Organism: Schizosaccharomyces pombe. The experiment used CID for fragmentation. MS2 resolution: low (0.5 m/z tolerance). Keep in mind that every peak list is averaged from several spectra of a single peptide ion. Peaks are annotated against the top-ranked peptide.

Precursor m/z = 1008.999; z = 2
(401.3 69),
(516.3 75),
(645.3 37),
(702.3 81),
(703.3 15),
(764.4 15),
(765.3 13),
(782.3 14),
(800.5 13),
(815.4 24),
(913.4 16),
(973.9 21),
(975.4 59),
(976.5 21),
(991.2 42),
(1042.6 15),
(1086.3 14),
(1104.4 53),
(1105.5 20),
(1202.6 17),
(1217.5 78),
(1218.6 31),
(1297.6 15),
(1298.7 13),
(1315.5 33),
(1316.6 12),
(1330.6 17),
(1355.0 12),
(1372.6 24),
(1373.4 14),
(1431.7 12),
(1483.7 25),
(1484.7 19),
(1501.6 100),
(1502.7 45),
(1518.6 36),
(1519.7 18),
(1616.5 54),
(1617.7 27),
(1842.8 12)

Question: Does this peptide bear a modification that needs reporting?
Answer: Yes. Modification entry: carbamidomethylation on C11.

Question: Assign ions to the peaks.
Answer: 401.3 y3, 516.3 y4, 645.3 y5, 702.3 y6, 703.3 y6+i, 782.3 b8-H2O, 800.5 b8, 815.4 y7, 913.4 b9, 975.4 y8, 976.5 y8+i, 1042.6 b10, 1104.4 y9, 1105.5 y9+i, 1202.6 b11, 1217.5 y10, 1218.6 y10+i, 1297.6 b12-H2O, 1298.7 b12-H2O+i, 1330.6 y11, 1372.6 b13, 1373.4 b13+i, 1431.7 y12, 1483.7 b14-H2O, 1501.6 b14, 1502.7 b14+i, 1518.6 y13, 1519.7 y13+i, 1842.8 b17

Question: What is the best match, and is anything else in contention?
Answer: ISNAISTILEC(+57.02)LGEDPER
Confidence: firm
Next best: nothing close